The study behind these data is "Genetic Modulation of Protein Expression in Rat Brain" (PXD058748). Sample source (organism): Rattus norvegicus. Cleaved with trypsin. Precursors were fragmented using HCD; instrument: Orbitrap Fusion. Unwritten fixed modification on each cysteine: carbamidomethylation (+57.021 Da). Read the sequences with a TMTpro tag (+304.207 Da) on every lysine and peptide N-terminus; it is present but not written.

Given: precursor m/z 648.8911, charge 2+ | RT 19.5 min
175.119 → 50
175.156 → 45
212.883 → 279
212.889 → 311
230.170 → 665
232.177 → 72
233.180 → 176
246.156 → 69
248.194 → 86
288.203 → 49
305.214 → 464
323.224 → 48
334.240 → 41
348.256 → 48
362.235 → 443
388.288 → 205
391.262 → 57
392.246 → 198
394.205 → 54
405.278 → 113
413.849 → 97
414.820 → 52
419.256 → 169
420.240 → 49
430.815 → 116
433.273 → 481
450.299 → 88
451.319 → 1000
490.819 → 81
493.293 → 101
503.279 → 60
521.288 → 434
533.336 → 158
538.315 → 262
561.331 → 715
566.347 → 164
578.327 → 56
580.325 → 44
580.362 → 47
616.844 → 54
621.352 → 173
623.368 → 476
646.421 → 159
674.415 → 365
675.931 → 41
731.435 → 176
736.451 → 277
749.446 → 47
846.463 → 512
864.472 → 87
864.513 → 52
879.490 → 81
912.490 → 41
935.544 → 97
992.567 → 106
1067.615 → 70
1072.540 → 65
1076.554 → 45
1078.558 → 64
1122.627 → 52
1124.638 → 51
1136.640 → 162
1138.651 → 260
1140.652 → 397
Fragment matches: y1 +K 451.319, y2 +D 566.347, y3 +G 623.368, y4 +L 736.451, y5 +Q 864.513, y6 +A 935.544, b1 +G 362.235, b2 +A 433.273, b3 +Q 561.331, b4 +L 674.415, b5 +G 731.435, b6 +D 846.463, a1 334.240, a2 405.278, a3 533.336, a4 646.421, intact tag 305.214
ID: GAQLGDK, 99%
Mods: only the fixed ones; Formula: C44[13C]14H99N11[15N]4O17; Calculated mass: 1295.7694 Da; Matched intensity: 49%; Backbone bonds with an ion: 6 of 6; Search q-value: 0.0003; Observed mass: 1295.768 Da; Order not shown by the fragments: none